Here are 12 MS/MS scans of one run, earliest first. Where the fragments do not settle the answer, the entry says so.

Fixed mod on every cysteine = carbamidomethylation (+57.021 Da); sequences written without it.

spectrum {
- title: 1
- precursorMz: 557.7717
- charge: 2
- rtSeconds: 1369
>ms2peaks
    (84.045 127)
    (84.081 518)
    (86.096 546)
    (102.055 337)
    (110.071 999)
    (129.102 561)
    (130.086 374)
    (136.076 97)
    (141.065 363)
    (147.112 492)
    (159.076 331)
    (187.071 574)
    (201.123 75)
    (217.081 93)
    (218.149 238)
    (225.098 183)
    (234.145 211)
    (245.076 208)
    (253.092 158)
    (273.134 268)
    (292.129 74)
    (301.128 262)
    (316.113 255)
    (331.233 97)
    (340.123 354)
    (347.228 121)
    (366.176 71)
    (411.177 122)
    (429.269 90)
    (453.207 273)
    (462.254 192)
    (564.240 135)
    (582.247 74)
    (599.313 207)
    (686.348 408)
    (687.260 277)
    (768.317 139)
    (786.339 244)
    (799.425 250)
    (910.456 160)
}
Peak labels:
m/z 110.07: imm H
m/z 187.07: b2
m/z 129.10: y1-H2O
m/z 86.10: imm L/I
m/z 84.08: imm K-NH3
m/z 147.11: y1
m/z 686.35: y6
m/z 130.09: y1-NH3
m/z 340.12: int(SHD)
m/z 102.06: imm E
m/z 159.08: a2
m/z 453.21: int(LSHD)
m/z 316.11: b3
m/z 799.43: y7
m/z 234.15: y2
m/z 245.08: int(DE)
m/z 599.31: y5
m/z 462.25: y4
m/z 225.10: int(SH)
m/z 910.46: y8-H2O
m/z 253.09: int(HD)
m/z 768.32: b7
m/z 84.05: imm E-H2O
m/z 347.23: y3
m/z 217.08: int(DE-CO)
m/z 201.12: int(LS)
m/z 366.18: int(HDL)
Likeliest peptide: ADELSHDLSK (0.99)
Elemental formula: C46H75N13O19
Precursor error: -1.2 ppm
Intensity explained: 78%
Backbone bonds with an ion: 8 of 9
Precursor neutral mass: 1113.529 Da

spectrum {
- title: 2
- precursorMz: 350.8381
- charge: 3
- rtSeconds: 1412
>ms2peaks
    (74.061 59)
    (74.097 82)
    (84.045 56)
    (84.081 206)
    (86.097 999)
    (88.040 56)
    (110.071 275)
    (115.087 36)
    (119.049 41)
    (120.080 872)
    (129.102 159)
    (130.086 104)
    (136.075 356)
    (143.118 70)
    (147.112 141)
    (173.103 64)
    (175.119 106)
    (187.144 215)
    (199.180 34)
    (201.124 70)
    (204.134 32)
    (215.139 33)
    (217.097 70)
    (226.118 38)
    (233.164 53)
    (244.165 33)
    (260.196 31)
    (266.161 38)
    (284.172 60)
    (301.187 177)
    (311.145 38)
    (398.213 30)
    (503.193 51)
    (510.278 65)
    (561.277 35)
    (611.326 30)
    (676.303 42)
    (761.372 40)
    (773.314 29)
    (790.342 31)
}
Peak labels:
m/z 86.10: imm L/I
m/z 120.08: imm F
m/z 136.08: imm Y
m/z 110.07: imm H
m/z 84.08: imm K-NH3
m/z 129.10: y1-H2O
m/z 147.11: y1
m/z 130.09: y1-NH3
m/z 284.17: y2
m/z 74.06: y1²⁺
m/z 88.04: imm D
m/z 233.16: a2
m/z 676.30: y5
m/z 266.16: y2-H2O
m/z 561.28: y4
m/z 790.34: y6
m/z 398.21: y3
m/z 773.31: y6-NH3
Likeliest peptide: LFNDYNHK (0.99)
Elemental formula: C48H67N13O14
Precursor error: -0.5 ppm
Intensity explained: 72%
Backbone bonds with an ion: 6 of 7
Precursor neutral mass: 1049.492 Da

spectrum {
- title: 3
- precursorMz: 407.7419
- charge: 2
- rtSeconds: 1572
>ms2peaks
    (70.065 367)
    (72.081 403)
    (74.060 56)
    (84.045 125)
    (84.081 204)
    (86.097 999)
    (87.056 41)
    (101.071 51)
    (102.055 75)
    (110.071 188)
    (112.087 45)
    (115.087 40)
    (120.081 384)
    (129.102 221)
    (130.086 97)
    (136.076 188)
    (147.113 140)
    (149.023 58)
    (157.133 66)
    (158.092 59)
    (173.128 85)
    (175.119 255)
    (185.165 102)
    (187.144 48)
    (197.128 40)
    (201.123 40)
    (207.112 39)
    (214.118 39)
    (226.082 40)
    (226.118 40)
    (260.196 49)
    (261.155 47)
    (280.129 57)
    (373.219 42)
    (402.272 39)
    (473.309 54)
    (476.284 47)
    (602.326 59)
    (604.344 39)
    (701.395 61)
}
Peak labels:
m/z 86.10: imm L/I
m/z 72.08: imm V
m/z 175.12: y1
m/z 84.05: imm E-H2O
m/z 185.17: a2
m/z 102.06: imm E
m/z 602.33: y5
m/z 158.09: y1-NH3
m/z 112.09: imm R-NH3
m/z 87.06: imm N
Likeliest peptide: VINELAR (0.45)
Precursor neutral mass: 813.469 Da

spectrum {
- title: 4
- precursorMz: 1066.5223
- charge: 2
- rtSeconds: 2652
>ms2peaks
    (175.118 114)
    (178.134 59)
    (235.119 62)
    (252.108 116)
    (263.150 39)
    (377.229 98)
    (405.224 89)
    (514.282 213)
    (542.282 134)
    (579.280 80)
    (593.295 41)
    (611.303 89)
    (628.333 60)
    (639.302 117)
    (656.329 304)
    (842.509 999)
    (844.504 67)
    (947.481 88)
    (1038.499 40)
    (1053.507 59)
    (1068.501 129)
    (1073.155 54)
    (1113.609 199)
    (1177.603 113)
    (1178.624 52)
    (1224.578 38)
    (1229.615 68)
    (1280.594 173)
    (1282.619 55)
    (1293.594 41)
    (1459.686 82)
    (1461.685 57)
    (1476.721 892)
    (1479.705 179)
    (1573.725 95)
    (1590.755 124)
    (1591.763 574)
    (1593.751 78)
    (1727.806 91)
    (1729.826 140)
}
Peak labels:
m/z 1476.72: y14
m/z 656.33: b6
m/z 1280.59: y12
m/z 542.28: b5
m/z 1590.76: y15
m/z 639.30: b6-NH3
m/z 175.12: y1
m/z 377.23: a4
m/z 1573.73: y15-NH3
m/z 1727.81: y16
m/z 405.22: b4
m/z 1459.69: y14-NH3
m/z 628.33: a6
Likeliest peptide: LGPHHNPVGGAYNNSNLTNR (0.90)
Elemental formula: C90H138N32O29
Precursor error: -0.3 ppm
Intensity explained: 39%
Backbone bonds with an ion: 5 of 19
Precursor neutral mass: 2131.030 Da

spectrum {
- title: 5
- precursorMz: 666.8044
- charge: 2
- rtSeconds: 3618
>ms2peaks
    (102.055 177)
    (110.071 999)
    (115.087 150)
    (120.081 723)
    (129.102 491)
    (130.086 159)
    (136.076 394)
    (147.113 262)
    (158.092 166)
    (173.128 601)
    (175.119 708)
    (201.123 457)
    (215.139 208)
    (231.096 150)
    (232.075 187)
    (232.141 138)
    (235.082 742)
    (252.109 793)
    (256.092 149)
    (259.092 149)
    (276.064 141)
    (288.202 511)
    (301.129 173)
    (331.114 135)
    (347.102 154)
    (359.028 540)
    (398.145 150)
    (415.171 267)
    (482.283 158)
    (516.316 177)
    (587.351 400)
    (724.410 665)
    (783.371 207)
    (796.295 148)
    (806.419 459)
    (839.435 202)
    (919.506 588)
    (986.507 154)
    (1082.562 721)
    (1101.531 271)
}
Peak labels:
m/z 110.07: imm H
m/z 120.08: imm F
m/z 175.12: y1
m/z 724.41: y6
m/z 288.20: y2
m/z 587.35: y5
m/z 1101.53: y9
m/z 839.44: y7
m/z 232.08: b2
m/z 102.06: imm E
m/z 516.32: y4
m/z 158.09: y1-NH3
m/z 347.10: b3
m/z 986.51: y8
Likeliest peptide: ACDFDHAVELR (0.99)
Elemental formula: C56H85N17O19S
Precursor error: +1.1 ppm
Intensity explained: 39%
Backbone bonds with an ion: 8 of 10
Precursor neutral mass: 1331.594 Da
Another precursor seems to contribute: NHYICSVLATR, charge 2, m/z 667.34; its peaks: b2 252.11, b3 415.17, y7 806.42, y8 919.51, y9 1082.56

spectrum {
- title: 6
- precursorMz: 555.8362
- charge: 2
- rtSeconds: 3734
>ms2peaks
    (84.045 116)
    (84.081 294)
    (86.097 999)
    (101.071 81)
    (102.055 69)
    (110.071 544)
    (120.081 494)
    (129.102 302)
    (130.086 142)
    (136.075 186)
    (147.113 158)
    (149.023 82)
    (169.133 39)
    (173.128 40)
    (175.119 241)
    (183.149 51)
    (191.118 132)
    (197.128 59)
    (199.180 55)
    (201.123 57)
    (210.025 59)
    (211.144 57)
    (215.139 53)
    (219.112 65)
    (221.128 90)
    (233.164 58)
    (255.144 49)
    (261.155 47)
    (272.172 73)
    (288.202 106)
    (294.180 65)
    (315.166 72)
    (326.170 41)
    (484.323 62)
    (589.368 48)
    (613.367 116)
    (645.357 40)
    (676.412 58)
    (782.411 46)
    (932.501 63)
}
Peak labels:
m/z 86.10: imm L/I
m/z 110.07: imm H
m/z 120.08: imm F
m/z 129.10: y1-H2O
m/z 84.08: imm K-NH3
m/z 147.11: y1
m/z 130.09: y1-NH3
m/z 294.18: y2
m/z 211.14: int(PL)
m/z 183.15: int(PL-CO)
m/z 326.17: int(DPL)
Likeliest peptide: HKDPLLLFK (0.90)
Elemental formula: C54H87N13O12
Precursor error: -1.7 ppm
Intensity explained: 58%
Backbone bonds with an ion: 2 of 8
Precursor neutral mass: 1109.658 Da

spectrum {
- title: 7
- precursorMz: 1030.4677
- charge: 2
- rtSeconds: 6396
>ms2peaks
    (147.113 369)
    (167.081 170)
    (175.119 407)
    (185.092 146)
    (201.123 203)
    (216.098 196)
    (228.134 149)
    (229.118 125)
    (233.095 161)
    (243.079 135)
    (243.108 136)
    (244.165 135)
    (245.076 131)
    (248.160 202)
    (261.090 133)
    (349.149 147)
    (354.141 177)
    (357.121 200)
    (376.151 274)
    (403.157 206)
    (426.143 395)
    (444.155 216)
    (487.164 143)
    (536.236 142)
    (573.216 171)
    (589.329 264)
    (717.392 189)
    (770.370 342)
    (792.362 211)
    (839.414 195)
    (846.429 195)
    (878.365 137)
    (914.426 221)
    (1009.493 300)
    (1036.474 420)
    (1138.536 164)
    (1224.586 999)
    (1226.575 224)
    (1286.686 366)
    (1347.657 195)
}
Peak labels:
m/z 147.11: y1
m/z 770.37: y6
m/z 1009.49: y9-H2O
m/z 914.43: y8
Likeliest peptide: KYYDGYENIGSPYDTFK (0.60)
Precursor neutral mass: 2058.921 Da

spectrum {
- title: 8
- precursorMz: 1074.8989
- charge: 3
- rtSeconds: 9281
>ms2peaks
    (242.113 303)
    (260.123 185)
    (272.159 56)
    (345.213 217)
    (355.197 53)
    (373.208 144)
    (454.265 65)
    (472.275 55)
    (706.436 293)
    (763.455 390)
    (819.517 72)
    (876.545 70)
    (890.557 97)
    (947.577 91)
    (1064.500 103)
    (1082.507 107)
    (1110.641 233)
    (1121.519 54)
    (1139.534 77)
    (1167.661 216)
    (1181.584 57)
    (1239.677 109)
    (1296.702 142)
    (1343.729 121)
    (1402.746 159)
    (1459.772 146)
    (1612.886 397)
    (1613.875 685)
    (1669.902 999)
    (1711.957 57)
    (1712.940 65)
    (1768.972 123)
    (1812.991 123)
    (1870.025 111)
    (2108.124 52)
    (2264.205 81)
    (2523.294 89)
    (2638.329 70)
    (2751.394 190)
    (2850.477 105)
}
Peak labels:
m/z 242.11: b3-H2O
m/z 345.21: a4
m/z 2751.39: y25
m/z 260.12: b3
m/z 1402.75: y12
m/z 373.21: b4
m/z 2850.48: y26
m/z 2523.29: y23
m/z 2638.33: y24
m/z 454.27: b5-H2O
m/z 272.16: int(TGL)
m/z 472.28: b5
m/z 355.20: b4-H2O
Likeliest peptide: TTGLVLDCGEGATHLVPVFDAYVIPTAIHR (0.60)
Precursor neutral mass: 3221.675 Da

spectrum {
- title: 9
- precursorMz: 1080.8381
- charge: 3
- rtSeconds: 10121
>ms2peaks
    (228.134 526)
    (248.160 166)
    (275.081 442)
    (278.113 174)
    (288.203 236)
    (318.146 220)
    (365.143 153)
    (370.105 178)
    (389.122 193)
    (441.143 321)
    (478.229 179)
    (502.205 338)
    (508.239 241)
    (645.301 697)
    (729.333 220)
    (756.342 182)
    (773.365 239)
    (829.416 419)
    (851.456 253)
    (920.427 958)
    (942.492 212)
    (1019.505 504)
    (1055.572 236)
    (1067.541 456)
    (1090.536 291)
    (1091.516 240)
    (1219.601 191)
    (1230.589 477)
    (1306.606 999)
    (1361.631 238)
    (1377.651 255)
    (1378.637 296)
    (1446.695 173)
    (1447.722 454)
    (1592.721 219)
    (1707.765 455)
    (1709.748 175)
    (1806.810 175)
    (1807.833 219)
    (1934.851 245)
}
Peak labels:
m/z 1306.61: y11
m/z 920.43: y7
m/z 645.30: y5
m/z 228.13: b2
m/z 1019.51: y8
m/z 1707.77: y15
m/z 275.08: int(NC)
m/z 502.21: b4
m/z 1090.54: y9
m/z 1377.65: y12
m/z 508.24: y4
m/z 773.37: y6
m/z 1361.63: y24-NH3²⁺
m/z 729.33: b6
m/z 1592.72: y14
m/z 389.12: int(NCN)
m/z 756.34: y6-NH3
m/z 478.23: int(NLSY)
m/z 1806.81: y16
m/z 278.11: int(YN)
m/z 248.16: y2
m/z 365.14: int(SYN)
Likeliest peptide: NINCNLSYNLVEVDSQASEAVFQHMETK (0.99)
Elemental formula: C137H214N38O49S2
Precursor error: +1.9 ppm
Intensity explained: 61%
Backbone bonds with an ion: 15 of 27
Precursor neutral mass: 3239.492 Da

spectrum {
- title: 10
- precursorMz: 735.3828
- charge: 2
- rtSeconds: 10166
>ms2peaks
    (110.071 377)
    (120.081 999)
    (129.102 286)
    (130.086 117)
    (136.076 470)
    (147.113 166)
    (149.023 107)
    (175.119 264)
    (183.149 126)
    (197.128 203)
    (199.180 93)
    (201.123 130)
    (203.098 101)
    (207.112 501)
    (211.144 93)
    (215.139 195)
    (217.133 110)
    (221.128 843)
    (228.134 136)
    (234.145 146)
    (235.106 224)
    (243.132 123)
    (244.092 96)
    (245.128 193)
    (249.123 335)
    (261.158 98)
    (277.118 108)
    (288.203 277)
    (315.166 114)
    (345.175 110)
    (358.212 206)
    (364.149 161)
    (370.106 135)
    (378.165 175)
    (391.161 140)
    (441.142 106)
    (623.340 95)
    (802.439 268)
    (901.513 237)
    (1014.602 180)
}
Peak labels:
m/z 120.08: imm F
m/z 221.13: a2
m/z 249.12: b2
m/z 129.10: y1-H2O
m/z 378.17: b3
m/z 147.11: y1
m/z 234.15: y2
m/z 391.16: int(NEF)
m/z 130.09: y1-NH3
m/z 345.18: y3-H2O
m/z 623.34: y5
Likeliest peptide: TFELLNEFIESK (0.90)
Elemental formula: C68H104N14O22
Precursor error: +4.1 ppm
Intensity explained: 39%
Backbone bonds with an ion: 5 of 11
Precursor neutral mass: 1468.751 Da

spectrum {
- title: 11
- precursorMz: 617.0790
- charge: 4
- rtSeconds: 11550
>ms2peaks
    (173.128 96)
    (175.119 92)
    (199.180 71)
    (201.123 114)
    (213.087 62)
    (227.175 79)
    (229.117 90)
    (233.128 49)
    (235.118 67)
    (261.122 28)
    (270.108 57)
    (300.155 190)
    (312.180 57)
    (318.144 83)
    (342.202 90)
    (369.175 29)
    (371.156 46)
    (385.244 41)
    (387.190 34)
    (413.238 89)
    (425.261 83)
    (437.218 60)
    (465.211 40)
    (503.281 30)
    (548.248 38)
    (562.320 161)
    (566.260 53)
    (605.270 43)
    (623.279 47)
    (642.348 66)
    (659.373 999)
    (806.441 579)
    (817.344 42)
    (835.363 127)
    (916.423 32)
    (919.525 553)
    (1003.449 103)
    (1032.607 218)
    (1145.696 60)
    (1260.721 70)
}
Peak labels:
m/z 659.37: y5
m/z 806.44: y6
m/z 919.53: y7
m/z 1032.61: y8
m/z 300.16: int(LAD)
m/z 562.32: y4
m/z 835.36: b8
m/z 201.12: int(SL)
m/z 1003.45: b10-H2O
m/z 173.13: int(SL-CO)
m/z 175.12: y1
m/z 342.20: int(DLI)
m/z 229.12: int(DL)
m/z 413.24: int(LADL)
m/z 318.14: b3
m/z 425.26: y3
m/z 227.18: int(LI)
m/z 199.18: int(LI-CO)
m/z 1260.72: y10
m/z 235.12: int(PH)
m/z 642.35: y5-NH3
m/z 213.09: int(PD)
m/z 437.22: a4
m/z 1145.70: y9
m/z 312.18: y2
m/z 270.11: int(GPD)
m/z 566.26: b5
m/z 233.13: int(PY-CO)
m/z 623.28: b6
m/z 371.16: int(TGPD)
m/z 605.27: b6-H2O
m/z 817.34: b8-H2O
m/z 465.21: b4
m/z 548.25: b5-H2O
m/z 387.19: int(SLAD)
m/z 916.42: b9-H2O
m/z 369.18: int(GPDV)
m/z 261.12: int(PY)
Likeliest peptide: GPYFTGPDVSLADLILFPHLHR (0.99)
Elemental formula: C117H173N29O30
Precursor error: -1.4 ppm
Intensity explained: 99%
Backbone bonds with an ion: 15 of 21
Precursor neutral mass: 2464.287 Da

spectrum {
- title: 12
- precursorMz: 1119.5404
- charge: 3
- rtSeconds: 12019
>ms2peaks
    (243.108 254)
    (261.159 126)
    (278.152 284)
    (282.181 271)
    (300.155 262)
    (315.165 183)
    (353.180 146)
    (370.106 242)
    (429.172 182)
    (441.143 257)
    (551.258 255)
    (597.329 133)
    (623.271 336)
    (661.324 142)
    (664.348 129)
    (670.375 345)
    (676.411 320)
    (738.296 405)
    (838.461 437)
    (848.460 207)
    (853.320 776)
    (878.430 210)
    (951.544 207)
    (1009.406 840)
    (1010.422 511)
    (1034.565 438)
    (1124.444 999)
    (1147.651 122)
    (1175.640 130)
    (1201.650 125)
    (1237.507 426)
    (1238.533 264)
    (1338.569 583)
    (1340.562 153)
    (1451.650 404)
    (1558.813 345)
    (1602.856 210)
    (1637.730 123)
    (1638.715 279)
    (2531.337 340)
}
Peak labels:
m/z 1124.44: y10
m/z 1009.41: y9
m/z 853.32: y7
m/z 1338.57: y12
m/z 1237.51: y11
m/z 738.30: y6
m/z 1451.65: y13
m/z 670.38: b6
m/z 623.27: y5
m/z 278.15: y2
m/z 300.16: int(GEL)
m/z 243.11: int(NQ)
m/z 429.17: int(NQGE)
m/z 261.16: int(FI)
m/z 1637.73: y15
Likeliest peptide: LLVQTDP(+15.99)ALYSFINQGELTIDGVDDSEEMK (0.90)
Elemental formula: C146H230N34O54S
Precursor error: -0.7 ppm
Intensity explained: 51%
Backbone bonds with an ion: 11 of 29
Precursor neutral mass: 3355.599 Da

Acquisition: The sample is from Schistosoma mansoni. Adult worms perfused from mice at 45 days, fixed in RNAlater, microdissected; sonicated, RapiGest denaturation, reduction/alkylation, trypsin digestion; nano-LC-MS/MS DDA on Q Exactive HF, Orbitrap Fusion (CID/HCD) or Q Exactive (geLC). Experimental condition: material: male posterior third (back end); time: adult, 45 days after mouse infection; sex: male. The digestion used trypsin.